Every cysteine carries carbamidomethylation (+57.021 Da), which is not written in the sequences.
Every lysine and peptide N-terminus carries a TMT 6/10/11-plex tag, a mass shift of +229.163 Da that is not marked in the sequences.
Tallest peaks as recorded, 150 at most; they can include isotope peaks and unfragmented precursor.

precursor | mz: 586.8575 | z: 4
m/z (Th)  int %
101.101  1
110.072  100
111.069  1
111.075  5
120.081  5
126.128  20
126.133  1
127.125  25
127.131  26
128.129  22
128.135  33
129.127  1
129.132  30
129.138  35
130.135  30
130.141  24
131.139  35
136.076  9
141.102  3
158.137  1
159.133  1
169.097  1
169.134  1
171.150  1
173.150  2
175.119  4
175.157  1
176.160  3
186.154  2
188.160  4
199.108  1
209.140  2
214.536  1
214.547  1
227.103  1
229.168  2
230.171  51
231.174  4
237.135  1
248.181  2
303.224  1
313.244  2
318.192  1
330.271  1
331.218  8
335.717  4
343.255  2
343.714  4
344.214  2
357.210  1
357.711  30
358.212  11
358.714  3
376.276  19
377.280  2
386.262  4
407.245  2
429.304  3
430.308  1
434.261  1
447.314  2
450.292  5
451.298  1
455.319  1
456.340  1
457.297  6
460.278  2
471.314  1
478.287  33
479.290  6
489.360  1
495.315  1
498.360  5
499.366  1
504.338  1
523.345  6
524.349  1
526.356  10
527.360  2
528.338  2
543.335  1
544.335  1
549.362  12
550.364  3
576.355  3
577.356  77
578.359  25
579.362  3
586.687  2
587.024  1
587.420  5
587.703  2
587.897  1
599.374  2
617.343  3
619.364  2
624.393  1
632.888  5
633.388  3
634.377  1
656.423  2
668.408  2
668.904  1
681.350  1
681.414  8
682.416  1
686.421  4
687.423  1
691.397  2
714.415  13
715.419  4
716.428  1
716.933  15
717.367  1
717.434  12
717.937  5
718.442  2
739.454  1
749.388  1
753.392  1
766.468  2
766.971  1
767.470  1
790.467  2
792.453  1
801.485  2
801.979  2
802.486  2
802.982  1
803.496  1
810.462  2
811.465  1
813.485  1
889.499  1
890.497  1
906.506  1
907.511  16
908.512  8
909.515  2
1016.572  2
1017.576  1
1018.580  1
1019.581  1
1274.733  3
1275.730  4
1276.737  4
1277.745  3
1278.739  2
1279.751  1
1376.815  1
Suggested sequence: TFVHVVPAKPEGTFK
Probability: 99%
Mods: only the fixed ones | Chemical formula: C103[13C]12H181N22[15N]3O26 | Theoretical neutral mass: 2343.3923 Da | Precursor error: +3.7 ppm | Bonds covered: 14 of 14 | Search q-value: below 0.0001 | From protein: Large ribosomal subunit protein bL27m (Mrpl27, Q99N92) | Location: 129-143
Interpreted peaks:
  110.072 Imm-H
  577.356 b3
  230.171 cleaved tag
  131.139 reporter ion
  129.138 reporter ion
  478.287 b2
  128.135 reporter ion
  130.135 reporter ion
  357.711 b4++
  129.132 reporter ion
  127.131 reporter ion
  578.359 b3 isotope
  127.125 reporter ion
  130.141 reporter ion
  128.129 reporter ion
  126.128 reporter ion
  376.276 y1
  907.511 y6
  716.933 y9++
  714.415 b4
  717.434 y9++ isotope
  549.362 a3
  358.212 b4++ isotope
  526.356 PAK internal
  331.218 b1
  908.512 y6 isotope
  681.414 y4
  479.290 b2 isotope
  523.345 y2
  632.888 y7++
  111.075 Imm-H isotope
  120.081 Imm-F
  717.937 y9++ 2nd isotope
  450.292 a2
  686.421 a4
  715.419 b4 isotope
  231.174 cleaved tag isotope
  633.388 y7++ isotope
  141.102 PA-CO internal
  550.364 a3 isotope
  358.714 b4++ 2nd isotope
  429.304 AK internal
  579.362 b3 2nd isotope
  527.360 PAK internal isotope
  377.280 y1 isotope
  766.468 y10++
  668.408 y8++
  909.515 y6 2nd isotope
  209.140 VH-CO internal
  460.278 b2-H2O
  810.462 y5
  718.442 y9++ 3rd isotope
  407.245 b5++
  668.904 y8++ isotope
  889.499 y6-H2O
  624.393 y3
  169.097 PA internal
  687.423 a4 isotope
  455.319 KP internal
  716.428 b4 2nd isotope
  524.349 y2 isotope
  126.133 reporter ion
  813.485 b5
  303.224 a1
  811.465 y5 isotope
  682.416 y4 isotope
  237.135 VH internal
  199.108 PE-CO internal
  890.497 y6-H2O isotope
  430.308 AK internal isotope
  451.298 a2 isotope
  544.335 y11+++
  129.127 reporter ion
  227.103 PE internal
  767.470 y10++ 2nd isotope
  766.971 y10++ isotope
  792.453 y5-H2O

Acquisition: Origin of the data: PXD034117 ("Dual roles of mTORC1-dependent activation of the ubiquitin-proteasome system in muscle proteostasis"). The sample derives from Mus musculus. Sample conditions: material: skeletal muscle. Protein cleavage by trypsin. The instrument in this experiment was Q Exactive HF.